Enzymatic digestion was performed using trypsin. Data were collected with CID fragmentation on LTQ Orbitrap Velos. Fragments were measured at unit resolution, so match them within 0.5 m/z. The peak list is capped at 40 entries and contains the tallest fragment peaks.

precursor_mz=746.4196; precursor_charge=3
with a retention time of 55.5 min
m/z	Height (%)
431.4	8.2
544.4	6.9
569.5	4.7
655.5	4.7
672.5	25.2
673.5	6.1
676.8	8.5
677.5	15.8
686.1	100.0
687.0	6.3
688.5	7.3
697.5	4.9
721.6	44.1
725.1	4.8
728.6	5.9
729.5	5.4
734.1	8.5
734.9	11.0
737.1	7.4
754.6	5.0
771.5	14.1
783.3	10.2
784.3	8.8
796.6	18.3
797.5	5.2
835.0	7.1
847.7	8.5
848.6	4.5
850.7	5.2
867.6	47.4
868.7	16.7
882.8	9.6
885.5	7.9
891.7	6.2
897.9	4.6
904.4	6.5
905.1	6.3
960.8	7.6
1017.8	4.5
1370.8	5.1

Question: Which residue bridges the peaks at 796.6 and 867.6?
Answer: The interval measures 71.0 and matches alanine (A), residue mass 71.0.

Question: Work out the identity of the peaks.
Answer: 686.1 -> y14++, 867.6 -> b8, 721.6 -> y15++, 672.5 -> y7, 796.6 -> b7, 868.7 -> b8 iso1, 783.3 -> b15++, 882.8 -> y18-H2O++, 847.7 -> b16++, 734.1 -> b14++, 676.8 -> b13++ or y14-H2O++, 431.4 -> y5, 885.5 -> y9, 960.8 -> b18++, 835.0 -> y17++, 544.4 -> y6, 891.7 -> y18++, 673.5 -> y7 iso1, 797.5 -> b7 iso1, 1370.8 -> y14, 697.5 -> b6, 725.1 -> b14-H2O++, 569.5 -> b5, 655.5 -> y7-NH3, 1017.8 -> b20++

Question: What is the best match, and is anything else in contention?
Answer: IKTLLQVAPGDDTNVQILGGGK (0.99)

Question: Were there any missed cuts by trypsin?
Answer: Missed cleavages: 1; C-terminal to K2.